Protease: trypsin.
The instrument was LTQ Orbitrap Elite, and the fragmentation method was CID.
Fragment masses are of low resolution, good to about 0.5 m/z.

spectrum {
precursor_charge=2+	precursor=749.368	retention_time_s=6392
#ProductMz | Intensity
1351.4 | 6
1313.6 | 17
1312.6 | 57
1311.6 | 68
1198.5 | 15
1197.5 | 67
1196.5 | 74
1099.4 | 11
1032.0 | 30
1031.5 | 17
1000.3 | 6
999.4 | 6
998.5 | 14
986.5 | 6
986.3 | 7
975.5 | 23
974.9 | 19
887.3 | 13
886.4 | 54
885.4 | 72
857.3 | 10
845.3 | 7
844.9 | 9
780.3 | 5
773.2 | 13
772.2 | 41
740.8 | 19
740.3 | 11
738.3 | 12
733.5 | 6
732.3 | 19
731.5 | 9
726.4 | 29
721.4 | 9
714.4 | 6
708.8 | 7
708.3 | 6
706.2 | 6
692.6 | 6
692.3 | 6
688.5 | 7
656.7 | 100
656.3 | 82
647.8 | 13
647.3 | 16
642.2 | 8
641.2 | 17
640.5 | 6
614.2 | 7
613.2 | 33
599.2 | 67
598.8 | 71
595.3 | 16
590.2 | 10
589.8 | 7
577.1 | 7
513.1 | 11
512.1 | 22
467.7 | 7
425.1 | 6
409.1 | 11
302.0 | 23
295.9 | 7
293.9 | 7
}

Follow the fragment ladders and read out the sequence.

Since the precursor at m/z 749.368 has charge 2+, its neutral mass is 1496.721 Da.

y series read C-terminus first; origin at water plus a proton (19.018):
y? 425.1: +406.1 = an unresolved gap
y? 512.1: +87.0 = S
y? 641.2: +129.1 = E
y? 772.2: +131.0 = M
y? 885.4: +113.2 = L/I
y? 998.5: +113.1 = L/I
y? 1099.4: +100.9 = T
y? 1196.5: +97.1 = P
y? 1311.6: +115.1 = D
Subtract the last y ion from the whole peptide (MH+): 186.1 = a gap, perhaps W, or A + D, or E + G, or S + V

b ions read from the N-terminal end; the starting point is a proton (1.007):
b? 302.0: +301.0 = a gap, perhaps D + W
b? 613.2: +311.2 = an unresolved gap
b? 726.4: +113.2 = L/I
b? 857.3: +130.9 = M
b? 986.3: +129.0 = E
b? 1351.4: +365.1 = an unresolved gap
From the final b ion to the whole peptide (MH+ minus water): 128.3 = K/Q

Across the two ladders, b 1351.4 to the complement of y 425.1: 277.8 = a gap, perhaps D + Y, or F + M, or M + M(+15.99)

What the steps support is [gap 186.1]DPTLLMES[gap 277.8](K/Q); they leave the rest open. Mass does not tell L from I, so L stands for either.

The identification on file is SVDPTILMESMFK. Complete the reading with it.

Gap 186.1 -> SV (186.100)
Gap 277.8 -> MF (278.109)
Calculated mass 1496.725 Da; observed 1496.721 Da.

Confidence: confident
Peak annotations: 656.7 (y11++); 1196.5 (y10+); 885.4 (y7+); 598.8 (y10++); 1311.6 (y11+); 1197.5 (y10+ iso1); 1312.6 (y11+ iso1); 772.2 (y6+); 613.2 (b6+); 726.4 (b7+); 302.0 (b3+); 512.1 (y4+); 641.2 (y5+); 647.3 (y11-H2O++); 595.3 (b6-H2O+); 998.5 (y8+); 773.2 (y6+ iso1); 740.3 (p-H2O++); 1099.4 (y9+); 857.3 (b8+); 642.2 (y5+ iso1); 614.2 (b6+ iso1); 589.8 (y10-H2O++); 986.3 (b9+); 425.1 (y3+); 999.4 (y8+ iso1); 1351.4 (b12+); 708.3 (b7-H2O+)